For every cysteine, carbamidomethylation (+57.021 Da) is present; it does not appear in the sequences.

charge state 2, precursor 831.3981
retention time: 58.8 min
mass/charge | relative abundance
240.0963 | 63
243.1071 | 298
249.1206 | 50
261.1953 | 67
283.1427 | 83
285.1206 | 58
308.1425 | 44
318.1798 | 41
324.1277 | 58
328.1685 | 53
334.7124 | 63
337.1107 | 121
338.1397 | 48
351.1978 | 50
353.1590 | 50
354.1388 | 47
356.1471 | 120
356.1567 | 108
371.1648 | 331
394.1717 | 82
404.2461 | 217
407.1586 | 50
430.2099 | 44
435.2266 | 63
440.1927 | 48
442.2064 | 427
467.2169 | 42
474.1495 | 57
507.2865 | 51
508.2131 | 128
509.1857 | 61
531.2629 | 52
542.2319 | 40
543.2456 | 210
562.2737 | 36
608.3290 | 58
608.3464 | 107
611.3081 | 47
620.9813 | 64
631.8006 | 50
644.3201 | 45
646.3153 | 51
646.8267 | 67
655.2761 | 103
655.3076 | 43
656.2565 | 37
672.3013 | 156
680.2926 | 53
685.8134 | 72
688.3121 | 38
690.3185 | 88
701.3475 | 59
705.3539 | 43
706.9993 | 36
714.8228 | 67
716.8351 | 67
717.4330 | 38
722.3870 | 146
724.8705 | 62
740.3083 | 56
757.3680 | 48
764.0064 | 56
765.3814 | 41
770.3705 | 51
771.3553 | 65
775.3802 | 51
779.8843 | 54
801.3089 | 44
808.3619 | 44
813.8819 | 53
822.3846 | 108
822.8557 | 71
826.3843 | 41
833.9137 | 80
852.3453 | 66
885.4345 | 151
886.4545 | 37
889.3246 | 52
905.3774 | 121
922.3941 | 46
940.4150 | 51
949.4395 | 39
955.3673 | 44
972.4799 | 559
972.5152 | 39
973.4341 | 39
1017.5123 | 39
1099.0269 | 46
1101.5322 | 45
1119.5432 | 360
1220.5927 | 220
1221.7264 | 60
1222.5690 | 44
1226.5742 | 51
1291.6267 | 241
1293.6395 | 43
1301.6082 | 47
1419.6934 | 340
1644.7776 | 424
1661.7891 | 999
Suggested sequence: NQQATFSYNGFSGIK, firm
Modified residues: none; Chemical formula: C74H108N20O24; Calculated monoisotopic mass: 1660.7845 Da; Mass error: -1.7 ppm; Matched intensity: 54%; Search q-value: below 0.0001; Protein: TonB-linked outer membrane protein, SusC/RagA family (SAMN05444388_11739, A0A1M5VFT2); Position in protein: 240-254; Neutral mass: 1660.782 Da; Order not shown by the fragments: N1-Q2, G10-F11, S12-K15
Peaks accounted for:
404.2461 → y4
608.3464 → y6 +GF
722.3870 → y7 +N
885.4345 → y8 +Y
972.4799 → y9 +S
1119.5432 → y10 +F
1220.5927 → y11 +T
1291.6267 → y12 +A
646.3153 → y12 2+
1419.6934 → y13 +Q
243.1071 → b2 +NQ
371.1648 → b3 +Q
442.2064 → b4 +A
543.2456 → b5 +T
690.3185 → b6 +F
940.4150 → b8 +SY
705.3539 → y7-NH3
1101.5322 → y10-H2O
701.3475 → y13-H2O 2+
765.3814 → y14-H2O 2+
353.1590 → b3-H2O
354.1388 → b3-NH3
672.3013 → b6-H2O
922.3941 → b8-H2O
822.3846 → precursor-H2O 2+
1661.7891 → precursor
249.1206 → TF internal

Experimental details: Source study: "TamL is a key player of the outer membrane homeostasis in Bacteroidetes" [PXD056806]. Taxon: Flavobacterium johnsoniae. Experimental condition: medium: CYE medium. Cleavage enzyme: trypsin. What were the spectra measured on? timsTOF Pro.